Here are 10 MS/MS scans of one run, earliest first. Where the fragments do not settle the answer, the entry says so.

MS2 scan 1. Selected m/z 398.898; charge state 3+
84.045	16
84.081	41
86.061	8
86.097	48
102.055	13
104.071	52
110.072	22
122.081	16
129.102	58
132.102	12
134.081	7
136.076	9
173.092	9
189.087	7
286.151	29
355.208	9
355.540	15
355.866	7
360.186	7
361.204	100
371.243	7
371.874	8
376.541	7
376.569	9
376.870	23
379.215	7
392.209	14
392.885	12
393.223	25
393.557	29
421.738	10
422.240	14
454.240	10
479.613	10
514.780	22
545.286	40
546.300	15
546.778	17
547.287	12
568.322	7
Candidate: REHQRVTRL, less likely, 35%; or none of these, more likely than not, 65%
Ion assignments:
84.045  imm E-H2O
86.097  imm L/I
102.055  imm E
110.072  imm H
132.102  y1
286.151  b2
371.243  y3-H2O
393.223  precursor-NH3+++
393.557  precursor-NH3+++ iso1
454.240  b7++

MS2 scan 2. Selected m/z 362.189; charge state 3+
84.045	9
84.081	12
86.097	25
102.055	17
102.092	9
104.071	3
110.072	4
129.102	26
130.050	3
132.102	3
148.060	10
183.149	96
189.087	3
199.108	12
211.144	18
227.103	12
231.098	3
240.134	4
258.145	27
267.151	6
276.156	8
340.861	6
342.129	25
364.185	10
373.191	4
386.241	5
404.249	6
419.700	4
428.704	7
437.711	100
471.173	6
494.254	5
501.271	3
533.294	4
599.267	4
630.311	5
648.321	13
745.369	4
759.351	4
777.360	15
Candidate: PIPEDEKKE, almost certain, 99%
Ion assignments:
84.045  imm E-H2O
84.081  imm K-NH3
86.097  imm L/I
102.055  imm E
130.050  y1-H2O
148.060  y1
183.149  a2
199.108  int PE-CO
211.144  b2
227.103  int PE
258.145  y2-H2O
267.151  y4++
276.156  y2
342.129  int PED
386.241  y3-H2O
404.249  y3
428.704  y7-H2O++
437.711  y7++
471.173  int PEDE
494.254  y8++
501.271  int DEKK
533.294  y4
599.267  int PEDEK
630.311  y5-H2O
648.321  y5
759.351  y6-H2O
777.360  y6

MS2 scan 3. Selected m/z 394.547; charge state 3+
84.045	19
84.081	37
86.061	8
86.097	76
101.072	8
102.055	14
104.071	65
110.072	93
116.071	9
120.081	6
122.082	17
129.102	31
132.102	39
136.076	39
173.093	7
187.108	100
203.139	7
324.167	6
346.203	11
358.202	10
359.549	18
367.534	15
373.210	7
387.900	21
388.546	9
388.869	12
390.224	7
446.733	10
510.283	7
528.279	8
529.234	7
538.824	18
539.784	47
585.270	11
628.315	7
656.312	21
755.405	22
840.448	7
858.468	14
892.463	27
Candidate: not identified

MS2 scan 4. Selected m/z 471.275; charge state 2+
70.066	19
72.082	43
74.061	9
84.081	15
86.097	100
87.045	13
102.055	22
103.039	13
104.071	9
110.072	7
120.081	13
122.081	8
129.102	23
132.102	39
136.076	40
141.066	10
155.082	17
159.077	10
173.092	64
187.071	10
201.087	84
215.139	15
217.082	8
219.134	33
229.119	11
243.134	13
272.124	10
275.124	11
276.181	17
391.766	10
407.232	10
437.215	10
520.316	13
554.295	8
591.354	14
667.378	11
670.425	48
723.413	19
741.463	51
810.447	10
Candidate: unknown

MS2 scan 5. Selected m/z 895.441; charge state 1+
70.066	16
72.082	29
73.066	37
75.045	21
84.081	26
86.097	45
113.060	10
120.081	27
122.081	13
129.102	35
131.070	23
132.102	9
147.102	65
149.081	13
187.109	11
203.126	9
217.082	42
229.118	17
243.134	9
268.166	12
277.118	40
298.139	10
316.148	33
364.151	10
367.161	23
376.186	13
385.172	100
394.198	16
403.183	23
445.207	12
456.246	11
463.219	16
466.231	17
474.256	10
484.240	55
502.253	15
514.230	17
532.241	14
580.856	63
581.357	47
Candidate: SEVSVFEV, highly likely, 90%
Ion assignments:
72.082  imm V
120.081  imm F
217.082  b2
229.118  y2-H2O
316.148  b3
376.186  y3-H2O
385.172  b4-H2O
394.198  y3
403.183  b4
463.219  int SVFE
474.256  a5
484.240  b5-H2O
502.253  b5

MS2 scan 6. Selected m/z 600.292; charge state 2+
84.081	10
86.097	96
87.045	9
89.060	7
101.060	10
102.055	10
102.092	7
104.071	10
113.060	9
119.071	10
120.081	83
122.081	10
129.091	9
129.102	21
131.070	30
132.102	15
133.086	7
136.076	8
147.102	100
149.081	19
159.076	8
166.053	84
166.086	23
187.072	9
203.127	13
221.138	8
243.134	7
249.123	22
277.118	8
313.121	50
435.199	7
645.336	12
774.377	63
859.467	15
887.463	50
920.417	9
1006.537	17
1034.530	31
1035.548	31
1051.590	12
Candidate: RDYPLELFM[Oxidation], highly likely, 90%
Ion assignments:
86.097  imm L/I
102.055  imm E
120.081  imm F
136.076  imm Y
166.053  y1
243.134  int LE
249.123  y2-CH4SO
313.121  y2
435.199  b3
645.336  b5
774.377  b6
859.467  a7
887.463  b7
1006.537  a8
1034.530  b8

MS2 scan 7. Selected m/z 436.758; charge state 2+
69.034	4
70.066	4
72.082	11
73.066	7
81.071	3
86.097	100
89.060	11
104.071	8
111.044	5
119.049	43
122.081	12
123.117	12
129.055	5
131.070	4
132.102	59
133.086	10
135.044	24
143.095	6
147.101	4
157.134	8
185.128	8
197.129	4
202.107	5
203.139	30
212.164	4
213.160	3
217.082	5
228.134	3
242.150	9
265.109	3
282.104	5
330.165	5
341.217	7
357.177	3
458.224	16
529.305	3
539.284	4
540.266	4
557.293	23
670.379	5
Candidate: TDIQVLAL, highly likely, 95%
Ion assignments:
72.082  imm V
86.097  imm L/I
132.102  y1
185.128  y2-H2O
203.139  y2
213.160  int VL
217.082  b2
228.134  int QV
242.150  int IQ
330.165  b3
341.217  int IQV
357.177  int DIQ
458.224  b4
539.284  b5-H2O
540.266  b5-NH3
557.293  b5
670.379  b6

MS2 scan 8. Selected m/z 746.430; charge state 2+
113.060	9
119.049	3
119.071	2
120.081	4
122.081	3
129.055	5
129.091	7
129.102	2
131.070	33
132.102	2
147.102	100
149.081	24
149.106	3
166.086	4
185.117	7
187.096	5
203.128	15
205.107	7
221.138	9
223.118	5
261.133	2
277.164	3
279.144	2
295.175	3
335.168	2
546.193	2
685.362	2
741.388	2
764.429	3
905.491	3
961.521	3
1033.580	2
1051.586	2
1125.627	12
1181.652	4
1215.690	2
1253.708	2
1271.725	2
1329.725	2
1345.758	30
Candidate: no confident match

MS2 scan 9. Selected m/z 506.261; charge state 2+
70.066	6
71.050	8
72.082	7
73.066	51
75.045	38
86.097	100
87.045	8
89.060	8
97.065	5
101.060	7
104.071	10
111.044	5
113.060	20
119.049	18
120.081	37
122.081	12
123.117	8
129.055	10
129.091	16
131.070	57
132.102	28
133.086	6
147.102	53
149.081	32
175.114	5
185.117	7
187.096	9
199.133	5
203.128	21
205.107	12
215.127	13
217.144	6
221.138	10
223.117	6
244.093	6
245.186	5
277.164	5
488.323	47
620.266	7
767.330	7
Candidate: NETFQFIL, about even, 40%; or none of these, about even, 60%
Ion assignments:
86.097  imm L/I
120.081  imm F
132.102  y1
244.093  b2
245.186  y2
620.266  b5
767.330  b6

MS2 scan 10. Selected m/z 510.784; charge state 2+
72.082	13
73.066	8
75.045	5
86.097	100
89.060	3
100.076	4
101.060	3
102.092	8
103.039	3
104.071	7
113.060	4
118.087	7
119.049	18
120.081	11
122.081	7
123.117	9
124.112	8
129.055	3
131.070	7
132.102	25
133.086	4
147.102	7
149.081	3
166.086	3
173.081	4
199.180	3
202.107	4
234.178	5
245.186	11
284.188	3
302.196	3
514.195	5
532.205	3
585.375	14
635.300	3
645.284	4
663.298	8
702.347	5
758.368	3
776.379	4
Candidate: LEGDTFLLL, about even, 40%; or KEFLEEII, less likely, 10%; or none of these, about even, 50%
Different peptides fit this precursor.
Ion assignments for the leading candidate:
86.097  imm L/I
120.081  imm F
132.102  y1
245.186  y2
635.300  a6
645.284  b6-H2O
663.298  b6
758.368  b7-H2O
776.379  b7

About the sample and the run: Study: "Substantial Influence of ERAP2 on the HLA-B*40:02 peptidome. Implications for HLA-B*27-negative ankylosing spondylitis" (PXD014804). Sample species: Homo sapiens. The study asks how the aminopeptidase ERAP2 shapes the peptide repertoire presented by HLA-B*40:02, an MHC class I allele linked to ankylosing spondylitis. HLA-B*40:02-bound peptides from wild-type and CRISPR ERAP2-knockout C1R-B*40:02 transfectant cells were compared by label-free quantitative LC-MS/MS, with three independent preparations per cell line. Digestion enzyme: none used. Data were collected with HCD fragmentation on Q Exactive.